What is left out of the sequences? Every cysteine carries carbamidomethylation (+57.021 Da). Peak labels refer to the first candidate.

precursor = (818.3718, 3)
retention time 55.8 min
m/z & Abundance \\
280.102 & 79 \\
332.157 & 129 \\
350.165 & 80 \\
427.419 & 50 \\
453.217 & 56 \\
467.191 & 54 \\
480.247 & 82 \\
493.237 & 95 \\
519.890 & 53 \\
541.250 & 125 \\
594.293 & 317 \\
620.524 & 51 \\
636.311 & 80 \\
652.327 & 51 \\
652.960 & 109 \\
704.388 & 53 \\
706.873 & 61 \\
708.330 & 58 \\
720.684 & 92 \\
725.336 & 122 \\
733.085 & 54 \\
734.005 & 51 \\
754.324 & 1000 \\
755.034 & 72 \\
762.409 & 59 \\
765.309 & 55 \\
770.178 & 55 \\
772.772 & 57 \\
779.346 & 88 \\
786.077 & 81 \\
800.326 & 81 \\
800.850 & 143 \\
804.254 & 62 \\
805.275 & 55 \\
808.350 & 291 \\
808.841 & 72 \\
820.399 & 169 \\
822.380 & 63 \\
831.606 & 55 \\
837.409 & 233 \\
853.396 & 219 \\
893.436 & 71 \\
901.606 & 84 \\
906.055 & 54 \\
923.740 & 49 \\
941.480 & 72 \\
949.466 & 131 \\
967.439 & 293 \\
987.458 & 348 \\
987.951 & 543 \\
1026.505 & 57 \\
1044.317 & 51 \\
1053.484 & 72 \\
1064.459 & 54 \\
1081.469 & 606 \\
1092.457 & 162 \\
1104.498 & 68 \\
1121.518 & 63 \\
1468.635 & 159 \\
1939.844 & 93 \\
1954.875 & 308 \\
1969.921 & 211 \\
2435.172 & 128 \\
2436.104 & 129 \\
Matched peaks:
y4	480.247
y5	594.293
y6	754.324
y7	853.396
y8	967.439
y9	1081.469
y9^2	541.250
y12	1468.635
y13^2	808.350
b3	350.165
b6	725.336
y9-NH3	1064.459
y16-H2O	1954.875
b3-H2O	332.157
b7-H2O	820.399
int(PFLFCN)	779.346
Peptide: FTTMPFLFCNINNVCNFASR (confident)
PTMs: only the fixed ones | Chemical formula: C109H161N29O30S3 | Calculated monoisotopic mass: 2452.1126 Da | Error: -7.8 ppm | Backbone bonds with an ion: 10 of 19 | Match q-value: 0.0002 | From protein: Collagen alpha-3(IV) chain (Col4a3, Q9QZS0) | Protein's organism: Mus musculus | Measured neutral mass: 2452.094 Da

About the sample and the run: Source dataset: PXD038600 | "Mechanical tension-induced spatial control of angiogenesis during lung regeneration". The analysed material came from Mus musculus. enzyme=trypsin. The data come from Q Exactive HF.